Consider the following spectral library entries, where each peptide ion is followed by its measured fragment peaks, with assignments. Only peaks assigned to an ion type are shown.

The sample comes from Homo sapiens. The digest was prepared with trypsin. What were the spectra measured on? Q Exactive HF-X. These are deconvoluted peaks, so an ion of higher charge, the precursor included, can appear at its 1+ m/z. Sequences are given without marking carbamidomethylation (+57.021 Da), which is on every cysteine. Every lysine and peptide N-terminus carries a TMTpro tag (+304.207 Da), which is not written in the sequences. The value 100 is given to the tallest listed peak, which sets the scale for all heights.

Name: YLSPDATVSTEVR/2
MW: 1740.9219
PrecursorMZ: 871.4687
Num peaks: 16
158.092 14 y1-NH3
175.119 84 y1
257.161 12 y2-NH3
274.187 93 y2
305.214 56 cleaved tag
440.283 46 a1
468.278 100 b1
581.364 54 b2
591.310 15 y5
668.395 59 b3
690.377 14 y6
880.477 27 b5
1034.547 23 b7-H2O
1052.558 13 b7
1074.542 70 y10
1161.575 56 y11
Certainty: almost certain, 99%